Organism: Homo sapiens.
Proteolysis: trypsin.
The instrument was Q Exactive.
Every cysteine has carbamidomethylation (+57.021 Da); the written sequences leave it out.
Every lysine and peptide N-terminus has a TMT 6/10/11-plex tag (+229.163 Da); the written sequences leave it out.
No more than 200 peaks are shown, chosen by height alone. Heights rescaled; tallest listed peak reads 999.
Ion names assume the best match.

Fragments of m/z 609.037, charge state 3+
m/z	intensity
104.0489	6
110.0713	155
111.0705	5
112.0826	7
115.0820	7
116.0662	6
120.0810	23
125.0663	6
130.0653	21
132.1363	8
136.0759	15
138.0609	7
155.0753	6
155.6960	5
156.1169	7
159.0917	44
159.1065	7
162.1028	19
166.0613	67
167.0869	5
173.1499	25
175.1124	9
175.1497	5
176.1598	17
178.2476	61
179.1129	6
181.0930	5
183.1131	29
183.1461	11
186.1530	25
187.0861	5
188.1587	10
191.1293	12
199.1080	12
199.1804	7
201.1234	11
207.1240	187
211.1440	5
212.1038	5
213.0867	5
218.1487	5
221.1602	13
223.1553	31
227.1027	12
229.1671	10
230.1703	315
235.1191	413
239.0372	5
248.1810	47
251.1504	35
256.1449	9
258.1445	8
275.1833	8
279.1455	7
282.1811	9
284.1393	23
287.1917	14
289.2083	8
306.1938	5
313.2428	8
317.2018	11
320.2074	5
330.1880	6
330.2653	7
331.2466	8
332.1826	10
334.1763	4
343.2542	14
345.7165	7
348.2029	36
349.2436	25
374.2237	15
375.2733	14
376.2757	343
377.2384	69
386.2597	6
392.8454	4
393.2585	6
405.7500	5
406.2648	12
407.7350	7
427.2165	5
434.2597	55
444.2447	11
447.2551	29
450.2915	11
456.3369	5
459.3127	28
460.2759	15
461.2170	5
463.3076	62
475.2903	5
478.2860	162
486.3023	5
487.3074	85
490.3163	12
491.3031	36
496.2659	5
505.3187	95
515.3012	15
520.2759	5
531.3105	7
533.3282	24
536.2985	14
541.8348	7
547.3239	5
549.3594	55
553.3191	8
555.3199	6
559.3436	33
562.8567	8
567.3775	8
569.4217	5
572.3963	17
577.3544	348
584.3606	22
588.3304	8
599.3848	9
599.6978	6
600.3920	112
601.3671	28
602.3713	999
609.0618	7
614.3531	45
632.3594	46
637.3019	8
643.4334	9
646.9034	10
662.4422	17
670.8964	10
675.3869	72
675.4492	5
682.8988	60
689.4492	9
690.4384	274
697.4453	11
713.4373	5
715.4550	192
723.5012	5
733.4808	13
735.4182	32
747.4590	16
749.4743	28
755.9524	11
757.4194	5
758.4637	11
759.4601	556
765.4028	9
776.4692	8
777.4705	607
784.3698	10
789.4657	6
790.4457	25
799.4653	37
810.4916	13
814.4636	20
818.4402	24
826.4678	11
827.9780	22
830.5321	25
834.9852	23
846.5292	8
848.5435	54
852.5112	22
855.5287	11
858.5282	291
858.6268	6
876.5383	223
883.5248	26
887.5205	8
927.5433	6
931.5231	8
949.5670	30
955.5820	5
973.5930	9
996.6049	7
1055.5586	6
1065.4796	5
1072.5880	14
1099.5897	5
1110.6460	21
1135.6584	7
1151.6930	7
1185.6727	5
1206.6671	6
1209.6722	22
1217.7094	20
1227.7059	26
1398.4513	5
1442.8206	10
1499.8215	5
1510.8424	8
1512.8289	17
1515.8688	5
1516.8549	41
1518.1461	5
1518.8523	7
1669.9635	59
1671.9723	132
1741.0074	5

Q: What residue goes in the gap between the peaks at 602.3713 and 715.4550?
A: The gap amounts to 113.0837; the matching residue is leucine or isoleucine (L/I) at residue mass 113.0841.

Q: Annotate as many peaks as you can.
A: H immonium at 110.0713, F immonium at 120.0810, internal TV-H2O at 183.1131, internal PE-CO at 199.1080, internal TV at 201.1234, internal PH-CO at 207.1240, internal LP at 211.1440, internal HL-CO at 223.1553, internal PE at 227.1027, tag ion at 230.1703, internal PH at 235.1191, internal HL at 251.1504, internal PHL at 348.2029, a1+ at 349.2436, y1+ at 376.2757, b1+ at 377.2384, a2+ at 450.2915, b2-H2O+ at 460.2759, y6++ at 475.2903, b2+ at 478.2860, y2-H2O+ at 487.3074, y2+ at 505.3187, a3+ at 549.3594, b3-H2O+ at 559.3436, b3+ at 577.3544, y3-H2O+ at 584.3606, y3+ at 602.3713, a4+ at 662.4422, b4+ at 690.4384, y4-H2O+ at 697.4453, y4+ at 715.4550, a5+ at 749.4743, b5-H2O+ at 759.4601, b5+ at 777.4705, a6+ at 848.5435, y5+ at 852.5112, b6-H2O+ at 858.5282, b6+ at 876.5383, y6+ at 949.5670, b7-H2O+ at 955.5820, b7+ at 973.5930, b8+ at 1110.6460, y8+ at 1135.6584

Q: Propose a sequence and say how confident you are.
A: FTVISVPHLPEK - 0.99

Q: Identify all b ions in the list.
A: b1, b2, b3, b4, b5, b6, b7 and b8.

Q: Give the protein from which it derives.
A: Sorting nexin-33 (SNX33, Q8WV41), residues 281 to 292.

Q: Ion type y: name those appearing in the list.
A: y1, y2, y3, y4, y5, y6 and y8.